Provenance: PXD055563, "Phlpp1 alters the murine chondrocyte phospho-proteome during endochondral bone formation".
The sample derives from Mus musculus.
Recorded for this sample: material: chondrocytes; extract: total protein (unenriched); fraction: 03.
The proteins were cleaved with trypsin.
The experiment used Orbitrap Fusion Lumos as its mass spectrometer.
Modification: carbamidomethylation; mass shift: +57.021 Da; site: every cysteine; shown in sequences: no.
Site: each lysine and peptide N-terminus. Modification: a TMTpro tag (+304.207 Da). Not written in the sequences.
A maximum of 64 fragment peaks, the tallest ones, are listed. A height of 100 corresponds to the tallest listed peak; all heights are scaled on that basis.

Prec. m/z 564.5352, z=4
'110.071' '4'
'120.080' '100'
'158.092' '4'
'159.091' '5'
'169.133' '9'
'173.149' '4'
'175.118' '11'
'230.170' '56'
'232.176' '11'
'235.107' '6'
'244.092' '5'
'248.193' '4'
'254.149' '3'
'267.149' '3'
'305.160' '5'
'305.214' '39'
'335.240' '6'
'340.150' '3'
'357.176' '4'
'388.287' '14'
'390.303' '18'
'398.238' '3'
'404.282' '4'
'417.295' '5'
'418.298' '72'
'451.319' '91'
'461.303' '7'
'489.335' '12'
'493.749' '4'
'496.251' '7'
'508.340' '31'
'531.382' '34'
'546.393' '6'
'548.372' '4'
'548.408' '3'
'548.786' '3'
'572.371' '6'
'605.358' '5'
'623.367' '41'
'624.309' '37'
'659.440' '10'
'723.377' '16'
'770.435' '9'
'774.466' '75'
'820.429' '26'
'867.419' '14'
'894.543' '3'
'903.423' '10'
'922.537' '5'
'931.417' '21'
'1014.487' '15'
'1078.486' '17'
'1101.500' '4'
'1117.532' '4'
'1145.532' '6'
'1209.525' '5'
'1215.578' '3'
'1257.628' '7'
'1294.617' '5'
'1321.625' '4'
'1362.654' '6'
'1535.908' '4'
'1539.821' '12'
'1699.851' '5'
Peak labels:
y1 175.118
y4 496.251
y6 624.309
y7 723.377
y8 820.429
b1 418.298
b2 489.335
b5 931.417
b6 1078.486
b7 1209.525
y1-NH3 158.092
y2-NH3 305.160
b3-CH4SO 572.371
b5-CH4SO 867.419
b6-CH4SO 1014.487
b7-CH4SO 1145.532
a1 390.303
a5 903.423
internal PVG 254.149
F immonium 120.080
intact tag 305.214
Proposed peptide: LAM[Oxidation]QEFMILPVGASSFR with a calcium ion in place of two protons (+37.947 Da); the site is not settled
Assignment confidence: 90%
Close rivals: none
Neutral mass: 2254.112 Da